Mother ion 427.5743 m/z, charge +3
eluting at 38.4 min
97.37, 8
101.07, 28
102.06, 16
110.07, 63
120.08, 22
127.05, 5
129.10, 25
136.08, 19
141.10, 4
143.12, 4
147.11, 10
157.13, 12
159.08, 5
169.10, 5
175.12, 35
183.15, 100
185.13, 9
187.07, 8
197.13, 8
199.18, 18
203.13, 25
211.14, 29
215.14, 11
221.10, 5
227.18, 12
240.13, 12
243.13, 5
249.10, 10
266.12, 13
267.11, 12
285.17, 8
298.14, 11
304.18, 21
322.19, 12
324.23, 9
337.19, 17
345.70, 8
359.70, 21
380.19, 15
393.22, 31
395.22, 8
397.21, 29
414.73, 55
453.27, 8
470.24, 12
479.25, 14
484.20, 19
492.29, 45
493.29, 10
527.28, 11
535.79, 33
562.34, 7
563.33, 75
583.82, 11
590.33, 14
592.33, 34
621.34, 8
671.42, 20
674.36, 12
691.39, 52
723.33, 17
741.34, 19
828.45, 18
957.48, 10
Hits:
1. PIIEHQAVAFR (prob. 99%)
Mass error: -2.1 ppm | Matched intensity: 71% | Cleavages seen: 10 of 10 | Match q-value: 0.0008 | Protein match: 3-sulfinopropanoyl-CoA desulfinase (Pden_2906, A1B646) | Residues: 272-282 | Taxon: Paracoccus denitrificans | Precursor neutral mass: 1279.701 Da | Order taken from the database: none
Matched peaks: y1 +R 175.12 | y2 +F 322.19 | y3 +A 393.22 | y4 +V 492.29 | y5 +A 563.33 | y6 +Q 691.39 | y7 +H 828.45 | y7++ 414.73 | y8 +E 957.48 | y8++ 479.25 | y9++ +I 535.79 | y10++ +I 592.33 | b2 +PI 211.14 | b3 +I 324.23 | b4 +E 453.27 | b5 +H 590.33 | b6++ +Q 359.70 | b7++ +A 395.22 | y6-NH3 674.36 | y8-H2O++ 470.24 | y9-NH3++ 527.28 | y10-NH3++ 583.82 | a2 183.15 | a5 562.34 | internal II-CO 199.18 | internal IE-CO 215.14 | internal II 227.18 | internal IE 243.13 | internal EH-H2O 249.10 | internal HQ 266.12 | internal EH 267.11 | internal IEH 380.19 | immonium Q 101.07 | immonium E 102.06 | immonium H 110.07 | immonium F 120.08

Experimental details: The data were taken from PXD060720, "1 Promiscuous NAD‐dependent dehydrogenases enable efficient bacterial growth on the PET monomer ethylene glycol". The sample derives from Paracoccus denitrificans SD1. Recorded for this sample: material: cells. The peptides come from proteins digested with trypsin. Data were collected with HCD fragmentation on Orbitrap Exploris 480.